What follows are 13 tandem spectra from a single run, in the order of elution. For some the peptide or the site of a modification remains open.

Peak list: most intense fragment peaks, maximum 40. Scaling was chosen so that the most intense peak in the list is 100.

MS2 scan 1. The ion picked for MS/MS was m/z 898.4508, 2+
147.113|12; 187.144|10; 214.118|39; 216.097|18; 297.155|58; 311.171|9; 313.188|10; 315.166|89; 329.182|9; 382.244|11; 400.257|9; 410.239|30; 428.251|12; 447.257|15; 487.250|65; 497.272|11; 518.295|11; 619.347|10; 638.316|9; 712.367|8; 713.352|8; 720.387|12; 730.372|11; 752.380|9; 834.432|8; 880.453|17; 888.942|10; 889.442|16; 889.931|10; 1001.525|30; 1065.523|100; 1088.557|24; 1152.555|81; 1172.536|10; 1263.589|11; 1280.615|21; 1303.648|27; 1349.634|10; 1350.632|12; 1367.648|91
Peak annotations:
147.113 → y1 +K
447.257 → y5
518.295 → y6 +A
619.347 → y7 +T
720.387 → y8 +T
1065.523 → y11 +PTM(+15.99)
1152.555 → y12 +S
1280.615 → y13 +Q
1367.648 → y14 +S
214.118 → b2 +VN
315.166 → b3 +T
428.251 → b4 +I
730.372 → b7 +SQS
1001.525 → y11-CH4SO
1088.557 → y12-CH4SO
1263.589 → y13-NH3
1303.648 → y14-CH4SO
1349.634 → y14-H2O
297.155 → b3-H2O
410.239 → b4-H2O
497.272 → b5-H2O
712.367 → b7-H2O
713.352 → b7-NH3
400.257 → a4
888.942 → precursor-H2O++
889.442 → precursor-NH3++
216.097 → internal-NT
311.171 → internal-NTI-H2O
329.182 → internal-NTI
1350.632 → y14-H2O iso1
Likeliest peptide: VNTISQSPTM(+15.99)TTAGSGVK as its M+1 isotope
Certainty: 0.90
Mods: oxidation on M10

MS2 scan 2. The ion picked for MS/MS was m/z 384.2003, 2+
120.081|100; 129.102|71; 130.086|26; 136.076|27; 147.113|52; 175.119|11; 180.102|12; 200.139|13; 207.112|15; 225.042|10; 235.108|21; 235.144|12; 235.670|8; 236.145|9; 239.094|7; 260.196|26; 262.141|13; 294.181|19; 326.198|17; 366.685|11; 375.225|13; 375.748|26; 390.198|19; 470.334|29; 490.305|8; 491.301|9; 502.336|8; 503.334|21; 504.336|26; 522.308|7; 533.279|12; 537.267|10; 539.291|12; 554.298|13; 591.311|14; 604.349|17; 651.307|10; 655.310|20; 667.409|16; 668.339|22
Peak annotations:
147.113 → y1 +K
260.196 → y2 +I
375.225 → y3 +D
235.108 → b2 +FS
129.102 → y1-H2O
130.086 → y1-NH3
207.112 → a2
120.081 → imm. F
Likeliest peptide: FSSADIK
Certainty: 0.25

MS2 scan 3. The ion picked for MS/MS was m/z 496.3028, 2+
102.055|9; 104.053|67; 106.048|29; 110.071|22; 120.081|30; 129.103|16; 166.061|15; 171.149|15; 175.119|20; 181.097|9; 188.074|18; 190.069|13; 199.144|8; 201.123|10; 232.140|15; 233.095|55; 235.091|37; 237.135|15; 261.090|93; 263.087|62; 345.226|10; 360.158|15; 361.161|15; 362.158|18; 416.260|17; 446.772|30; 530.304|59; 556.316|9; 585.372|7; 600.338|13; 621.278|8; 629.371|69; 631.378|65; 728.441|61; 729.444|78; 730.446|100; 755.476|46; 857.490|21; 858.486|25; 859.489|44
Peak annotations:
175.119 → y1 +R
585.372 → y5
755.476 → y7 +GL
446.772 → y8++ +H
237.135 → b2 +VH
110.071 → imm. H
Likeliest peptide: VHGLSLPLR
Certainty: 0.70
Further peaks fit a co-eluting peptide: MEVVNALGR/2 at m/z 494.76, with y2 232.140, b2 261.090, y3 345.226, b3 360.158, y4 416.260, y5 530.304, y6 629.371, y7 728.441, y8 857.490

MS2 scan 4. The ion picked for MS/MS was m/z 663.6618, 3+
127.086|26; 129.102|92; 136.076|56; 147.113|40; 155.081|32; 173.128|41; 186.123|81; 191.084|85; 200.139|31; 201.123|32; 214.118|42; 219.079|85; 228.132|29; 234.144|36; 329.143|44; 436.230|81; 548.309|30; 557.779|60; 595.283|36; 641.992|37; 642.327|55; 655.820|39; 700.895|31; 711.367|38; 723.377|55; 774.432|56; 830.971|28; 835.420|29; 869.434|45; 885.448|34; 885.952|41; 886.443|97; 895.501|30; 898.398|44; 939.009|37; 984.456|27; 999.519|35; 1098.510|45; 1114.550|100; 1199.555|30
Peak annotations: no assignments
Likeliest peptide: none found

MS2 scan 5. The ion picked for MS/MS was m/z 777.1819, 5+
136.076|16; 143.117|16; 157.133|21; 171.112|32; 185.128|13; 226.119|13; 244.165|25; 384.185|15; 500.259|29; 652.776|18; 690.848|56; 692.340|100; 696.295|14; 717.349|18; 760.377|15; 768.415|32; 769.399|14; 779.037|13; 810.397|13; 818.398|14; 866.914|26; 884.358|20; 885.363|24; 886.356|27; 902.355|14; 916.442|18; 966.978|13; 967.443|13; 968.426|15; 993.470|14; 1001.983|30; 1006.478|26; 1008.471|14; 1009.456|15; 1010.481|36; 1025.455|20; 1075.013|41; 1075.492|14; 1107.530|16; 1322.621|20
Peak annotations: no assignments
Likeliest peptide: unidentified

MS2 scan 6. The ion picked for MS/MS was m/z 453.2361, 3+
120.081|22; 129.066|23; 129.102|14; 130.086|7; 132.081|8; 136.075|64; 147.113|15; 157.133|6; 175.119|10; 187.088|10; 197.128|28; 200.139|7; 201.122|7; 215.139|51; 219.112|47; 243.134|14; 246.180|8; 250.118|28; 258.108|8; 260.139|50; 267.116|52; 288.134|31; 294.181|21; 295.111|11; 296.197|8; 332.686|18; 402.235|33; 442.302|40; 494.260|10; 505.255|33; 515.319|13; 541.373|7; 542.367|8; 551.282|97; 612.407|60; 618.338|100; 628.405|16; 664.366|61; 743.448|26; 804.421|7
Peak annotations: no assignments
Likeliest peptide: no confident match

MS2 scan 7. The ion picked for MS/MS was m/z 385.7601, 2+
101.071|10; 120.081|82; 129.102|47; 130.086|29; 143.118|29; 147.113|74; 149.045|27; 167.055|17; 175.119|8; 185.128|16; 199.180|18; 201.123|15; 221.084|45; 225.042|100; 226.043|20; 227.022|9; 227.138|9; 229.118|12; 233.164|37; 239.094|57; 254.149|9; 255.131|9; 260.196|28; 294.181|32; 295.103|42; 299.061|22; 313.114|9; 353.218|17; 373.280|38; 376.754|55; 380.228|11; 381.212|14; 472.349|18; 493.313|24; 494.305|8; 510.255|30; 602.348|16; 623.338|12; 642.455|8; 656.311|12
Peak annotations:
147.113 → y1 +K
260.196 → y2 +I
373.280 → y3 +L
472.349 → y4 +V
642.455 → y6 +GL
129.102 → y1-H2O
130.086 → y1-NH3
380.228 → b4-H2O
381.212 → b4-NH3
493.313 → b5-H2O
101.071 → a1
376.754 → precursor-H2O++
Likeliest peptide: QGLVLIK
Certainty: 0.90
Mods: none

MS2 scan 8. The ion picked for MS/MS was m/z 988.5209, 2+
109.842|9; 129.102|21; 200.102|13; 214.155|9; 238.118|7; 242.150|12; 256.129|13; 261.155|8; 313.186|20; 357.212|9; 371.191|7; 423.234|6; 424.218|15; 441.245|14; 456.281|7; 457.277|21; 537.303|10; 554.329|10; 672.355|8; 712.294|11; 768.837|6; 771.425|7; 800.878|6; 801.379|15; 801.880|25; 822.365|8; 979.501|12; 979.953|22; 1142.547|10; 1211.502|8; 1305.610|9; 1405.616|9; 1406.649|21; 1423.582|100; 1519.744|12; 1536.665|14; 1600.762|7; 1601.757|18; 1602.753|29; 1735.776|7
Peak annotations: no assignments
Likeliest peptide: not identified
Some peaks fit a peptide that may have been co-isolated: QLAQLPDSC(+57.02)AASADC(+57.02)LEK/2 at m/z 988.95, with b2 242.150, b3 313.186, b4 441.245, b5 554.329, y7 822.365, y11 1211.502, y13 1423.582, y14 1536.665

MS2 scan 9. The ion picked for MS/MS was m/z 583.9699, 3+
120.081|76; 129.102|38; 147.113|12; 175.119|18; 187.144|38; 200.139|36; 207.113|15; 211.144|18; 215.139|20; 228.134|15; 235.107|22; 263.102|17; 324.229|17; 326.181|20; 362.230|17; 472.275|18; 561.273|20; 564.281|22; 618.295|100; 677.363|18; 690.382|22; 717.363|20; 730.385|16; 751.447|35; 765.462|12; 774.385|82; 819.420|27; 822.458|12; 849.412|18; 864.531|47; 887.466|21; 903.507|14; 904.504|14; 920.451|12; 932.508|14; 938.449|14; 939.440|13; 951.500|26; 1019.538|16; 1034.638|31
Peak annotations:
147.113 → y1 +K
819.420 → y8
932.508 → y9 +I
129.102 → y1-H2O
120.081 → imm. F
Likeliest peptide: VEQIGGSFISSVDNGLK
Certainty: 0.60
Further peaks fit a co-eluting peptide: IKVEEMVAGDIGC(+57.02)TVK/3 at m/z 583.64, with y5 564.281, y6 677.363, b6 730.385, y8 849.412, y9 920.451

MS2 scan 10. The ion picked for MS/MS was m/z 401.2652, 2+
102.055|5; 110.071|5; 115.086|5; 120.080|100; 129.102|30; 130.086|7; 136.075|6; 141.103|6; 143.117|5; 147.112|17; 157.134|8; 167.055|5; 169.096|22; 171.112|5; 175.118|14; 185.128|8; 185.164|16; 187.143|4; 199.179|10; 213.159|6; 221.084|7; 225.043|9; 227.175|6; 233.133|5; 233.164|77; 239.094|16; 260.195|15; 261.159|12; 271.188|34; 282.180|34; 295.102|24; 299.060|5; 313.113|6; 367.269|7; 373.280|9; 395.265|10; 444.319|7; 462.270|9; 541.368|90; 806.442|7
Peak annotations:
147.112 → y1 +K
260.195 → y2 +L
373.280 → y3 +I
444.319 → y4 +A
541.368 → y5 +P
271.188 → y5++
261.159 → b2 +FL
129.102 → y1-H2O
130.086 → y1-NH3
233.164 → a2
141.103 → internal-PA-CO
157.134 → internal-AI-CO
169.096 → internal-PA
185.128 → internal-AI
199.179 → internal-IL-CO
227.175 → internal-IL
282.180 → internal-LPA
395.265 → internal-LPAI
120.080 → imm. F
Likeliest peptide: FLPAILK
Certainty: 0.85
Mods: none

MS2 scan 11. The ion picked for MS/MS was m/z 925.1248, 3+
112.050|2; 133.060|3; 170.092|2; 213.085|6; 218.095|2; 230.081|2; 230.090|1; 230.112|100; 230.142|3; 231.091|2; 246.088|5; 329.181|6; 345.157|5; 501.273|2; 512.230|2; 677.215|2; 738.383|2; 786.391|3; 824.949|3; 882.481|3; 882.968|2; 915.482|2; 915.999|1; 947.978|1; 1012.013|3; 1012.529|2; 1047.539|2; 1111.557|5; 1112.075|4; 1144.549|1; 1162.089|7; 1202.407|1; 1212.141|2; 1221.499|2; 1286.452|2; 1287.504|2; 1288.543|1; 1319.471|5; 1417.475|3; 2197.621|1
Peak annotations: no assignments
Likeliest peptide: unknown

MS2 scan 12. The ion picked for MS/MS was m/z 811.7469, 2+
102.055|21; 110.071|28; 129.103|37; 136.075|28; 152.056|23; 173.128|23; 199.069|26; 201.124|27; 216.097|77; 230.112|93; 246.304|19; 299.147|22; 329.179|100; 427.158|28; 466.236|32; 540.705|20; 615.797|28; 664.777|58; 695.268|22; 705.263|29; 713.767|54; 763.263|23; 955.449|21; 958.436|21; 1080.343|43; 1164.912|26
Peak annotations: no assignments
Likeliest peptide: not identified

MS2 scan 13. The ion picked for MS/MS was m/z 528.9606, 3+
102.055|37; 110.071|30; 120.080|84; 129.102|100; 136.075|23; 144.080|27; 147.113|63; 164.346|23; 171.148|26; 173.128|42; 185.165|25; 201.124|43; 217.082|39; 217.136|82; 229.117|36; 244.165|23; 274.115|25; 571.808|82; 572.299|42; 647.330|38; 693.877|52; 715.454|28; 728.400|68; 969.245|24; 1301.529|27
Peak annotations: no assignments
Likeliest peptide: no reliable match

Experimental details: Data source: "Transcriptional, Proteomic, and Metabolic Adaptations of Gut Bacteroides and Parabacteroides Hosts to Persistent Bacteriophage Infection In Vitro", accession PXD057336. Pellets and lyophilized supernatants were lysed in SDS/TEAB, reduced with DTT, alkylated with IAA and trypsin-digested on S-Trap columns. 1D nanoLC-MS/MS ran on a 75 cm C18 column with a 140 min gradient on an Orbitrap Exploris 480, top-15 DDA. enzyme=trypsin. Mass spectrometer Orbitrap Exploris 480, fragmentation HCD.